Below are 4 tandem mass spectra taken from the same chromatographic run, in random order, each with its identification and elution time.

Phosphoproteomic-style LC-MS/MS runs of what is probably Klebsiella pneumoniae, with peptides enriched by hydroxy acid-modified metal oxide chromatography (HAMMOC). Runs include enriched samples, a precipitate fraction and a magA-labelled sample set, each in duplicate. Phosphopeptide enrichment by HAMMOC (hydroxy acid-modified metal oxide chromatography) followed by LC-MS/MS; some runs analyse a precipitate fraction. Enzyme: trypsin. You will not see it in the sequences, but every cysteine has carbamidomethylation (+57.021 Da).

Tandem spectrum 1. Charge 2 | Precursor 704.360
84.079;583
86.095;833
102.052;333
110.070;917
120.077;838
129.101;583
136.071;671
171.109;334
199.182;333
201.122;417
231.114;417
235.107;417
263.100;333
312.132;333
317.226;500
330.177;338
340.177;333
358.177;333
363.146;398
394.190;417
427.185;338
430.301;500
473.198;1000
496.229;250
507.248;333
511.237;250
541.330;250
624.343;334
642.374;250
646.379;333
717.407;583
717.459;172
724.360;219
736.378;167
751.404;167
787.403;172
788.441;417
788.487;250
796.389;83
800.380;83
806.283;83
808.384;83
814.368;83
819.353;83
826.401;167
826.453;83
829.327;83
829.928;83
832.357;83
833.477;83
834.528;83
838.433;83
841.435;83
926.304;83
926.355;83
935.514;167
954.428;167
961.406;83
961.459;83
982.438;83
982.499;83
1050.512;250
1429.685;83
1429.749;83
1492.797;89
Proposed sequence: [-17.0265]-QFVDFAASELGIK
Estimated confidence: 99%
Labelled peaks:
- b4+, 473.20
- immonium L/I, 86.10
- immonium K-NH3, 84.08
- y1-H2O+, 129.10
- y7+, 717.41
- y3+, 317.23
- y4+, 430.30
- a2+, 231.11
- y8+, 788.44
- a3+, 330.18
- immonium E, 102.05
- b3-H2O+, 340.18
- b3+, 358.18
- y6+, 646.38
- y5-H2O+, 541.33
- y10+, 1050.51
- y9+, 935.51
- b8-NH3+, 832.36
- b9-NH3+, 961.41
Eluted at 70.1 min

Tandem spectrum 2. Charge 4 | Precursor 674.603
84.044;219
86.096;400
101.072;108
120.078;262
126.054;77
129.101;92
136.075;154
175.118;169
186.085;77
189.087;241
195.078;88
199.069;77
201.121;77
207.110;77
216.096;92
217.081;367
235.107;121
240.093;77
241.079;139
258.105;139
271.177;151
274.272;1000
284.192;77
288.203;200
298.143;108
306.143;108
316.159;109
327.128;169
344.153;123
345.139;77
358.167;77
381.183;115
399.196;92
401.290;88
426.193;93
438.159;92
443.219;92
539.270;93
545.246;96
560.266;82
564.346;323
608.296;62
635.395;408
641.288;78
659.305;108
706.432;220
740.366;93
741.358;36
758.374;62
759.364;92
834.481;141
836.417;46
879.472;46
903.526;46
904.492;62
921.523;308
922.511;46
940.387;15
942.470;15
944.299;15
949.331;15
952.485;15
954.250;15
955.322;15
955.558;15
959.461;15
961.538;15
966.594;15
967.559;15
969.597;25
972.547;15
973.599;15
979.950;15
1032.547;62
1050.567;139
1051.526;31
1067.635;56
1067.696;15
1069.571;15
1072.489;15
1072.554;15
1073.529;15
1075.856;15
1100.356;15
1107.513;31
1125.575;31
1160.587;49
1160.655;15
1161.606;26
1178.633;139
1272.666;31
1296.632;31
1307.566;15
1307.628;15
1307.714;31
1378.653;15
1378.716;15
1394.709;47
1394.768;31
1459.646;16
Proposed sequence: SEVTGANVLVAIFSEQESQAAYLLR
Estimated confidence: 99%
Labelled peaks:
- y5+, 635.40
- immonium L/I, 86.10
- b2+, 217.08
- y4+, 564.35
- y8+, 921.52
- immonium F, 120.08
- a2+, 189.09
- y6+, 706.43
- immonium E-H2O, 84.04
- y2+, 288.20
- int(SEQ-H2O), 327.13
- y1+, 175.12
- immonium Y, 136.08
- y2-NH3+, 271.18
- y7+, 834.48
- y9+, 1050.57
- y10+, 1178.63
- int(FS), 235.11
- b3+, 316.16
- int(AAY), 306.14
- immonium Q, 101.07
- b3-H2O+, 298.14
- b7+, 659.31
- b6+, 545.25
- b8-H2O+, 740.37
- int(SQ), 216.10
- b4-H2O+, 399.20
- y3+, 401.29
- b7-H2O+, 641.29
- int(AN), 186.09
- b2-H2O+, 199.07
- int(VT), 201.12
- int(FS-CO), 207.11
- int(SEQ), 345.14
- y8-NH3+, 904.49
- b8+, 758.37
- y9-H2O+, 1032.55
- y10-H2O+, 1160.59
- y12+, 1394.71
- y8-H2O+, 903.53
- y8+ iso1, 922.51
- b8-NH3+, 741.36
- y10-NH3+, 1161.61
- b10-H2O+, 952.49
- y11+, 1307.63
Eluted at 78.3 min

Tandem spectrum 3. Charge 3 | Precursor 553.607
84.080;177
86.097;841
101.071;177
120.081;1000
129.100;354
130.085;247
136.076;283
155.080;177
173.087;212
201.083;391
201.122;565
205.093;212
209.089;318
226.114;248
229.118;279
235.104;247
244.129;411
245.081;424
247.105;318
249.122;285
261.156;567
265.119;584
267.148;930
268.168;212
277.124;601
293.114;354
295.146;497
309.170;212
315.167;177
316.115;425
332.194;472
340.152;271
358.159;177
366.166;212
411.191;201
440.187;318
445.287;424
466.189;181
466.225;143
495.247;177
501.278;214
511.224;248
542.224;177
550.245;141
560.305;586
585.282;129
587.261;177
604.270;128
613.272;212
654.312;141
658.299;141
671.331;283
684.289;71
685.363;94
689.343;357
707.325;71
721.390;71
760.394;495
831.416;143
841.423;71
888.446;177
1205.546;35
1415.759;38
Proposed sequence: FFEYALGAAEDIANK
Estimated confidence: 99%
Labelled peaks:
- immonium F, 120.08
- a2+, 267.15
- immonium L/I, 86.10
- b2-H2O+, 277.12
- y5+, 560.31
- int(EY-CO), 265.12
- y2+, 261.16
- int(DI-CO), 201.12
- b2+, 295.15
- y7+, 760.39
- y3+, 332.19
- int(AED), 316.12
- int(ED), 245.08
- y4+, 445.29
- y2-NH3+, 244.13
- y6+, 689.34
- y1-H2O+, 129.10
- int(EY), 293.11
- int(FEY), 440.19
- immonium Y, 136.08
- y6-H2O+, 671.33
- int(DI), 229.12
- int(EDI-H2O), 340.15
- int(FEYA), 511.22
- y1-NH3+, 130.09
- y10++, 501.28
- b4+, 587.26
- immonium K-NH3, 84.08
- y3-NH3+, 315.17
- int(EDI), 358.16
- y9+, 888.45
- y8+, 831.42
- b5+, 658.30
Eluted at 57.0 min

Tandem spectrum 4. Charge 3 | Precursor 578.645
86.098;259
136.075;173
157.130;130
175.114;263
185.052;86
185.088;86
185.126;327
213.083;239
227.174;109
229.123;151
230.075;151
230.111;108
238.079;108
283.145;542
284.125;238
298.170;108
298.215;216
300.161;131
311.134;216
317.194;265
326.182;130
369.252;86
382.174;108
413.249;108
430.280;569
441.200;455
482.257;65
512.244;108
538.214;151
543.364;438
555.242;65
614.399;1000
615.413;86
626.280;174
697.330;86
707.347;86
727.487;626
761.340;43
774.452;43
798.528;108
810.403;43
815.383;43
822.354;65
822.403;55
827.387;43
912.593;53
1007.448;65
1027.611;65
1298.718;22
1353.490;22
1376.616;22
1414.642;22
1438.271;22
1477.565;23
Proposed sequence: YFAPDIDNAIALLAAR
Estimated confidence: 99%
Labelled peaks:
- y6+, 614.40
- y7+, 727.49
- y4+, 430.28
- a2+, 283.15
- int(PDID), 441.20
- y5+, 543.36
- int(AI), 185.13
- y3+, 317.19
- y1+, 175.11
- immonium L/I, 86.10
- int(APD), 284.13
- int(IAL), 298.22
- b2+, 311.13
- int(PDIDNA), 626.28
- immonium Y, 136.08
- y2-NH3+, 229.12
- int(DN), 230.08
- y3-NH3+, 300.16
- int(LL), 227.17
- b3+, 382.17
- y4-NH3+, 413.25
- y8+, 798.53
- int(AIAL), 369.25
- y6+ iso1, 615.41
- b6+, 707.35
- int(PDIDN), 555.24
- b7+, 822.35
- b9+, 1007.45
- y10+, 1027.61
- y9+, 912.59
Eluted at 68.8 min